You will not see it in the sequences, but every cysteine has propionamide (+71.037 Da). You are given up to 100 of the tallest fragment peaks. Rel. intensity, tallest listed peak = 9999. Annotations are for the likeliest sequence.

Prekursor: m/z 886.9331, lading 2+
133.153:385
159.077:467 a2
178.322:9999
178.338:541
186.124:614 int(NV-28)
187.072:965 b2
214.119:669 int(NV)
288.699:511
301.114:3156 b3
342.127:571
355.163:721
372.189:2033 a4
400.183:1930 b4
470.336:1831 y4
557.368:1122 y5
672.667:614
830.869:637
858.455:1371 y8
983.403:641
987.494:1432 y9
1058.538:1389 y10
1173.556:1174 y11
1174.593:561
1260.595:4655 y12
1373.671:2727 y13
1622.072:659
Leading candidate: GENVLSDAEGEDSPLLK (prob. 99%)
Formula: C74H121N19O31
Monoisotopic mass: 1771.8476 Da
Intensity explained: 62%
Backbone bonds with an ion: 10 of 16
Residues whose order the peaks leave open: G1-E2, G10-D12, P14-K17

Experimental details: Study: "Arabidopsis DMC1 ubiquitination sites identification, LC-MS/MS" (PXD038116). Sample conditions: organism: Arabidopsis thaliana; material: recombinant DMC1 protein purified from Escherichia coli; treatment: in vitro ubiquitination assay. The enzyme used for digestion was trypsin. Instrument for these spectra: Orbitrap Fusion Lumos.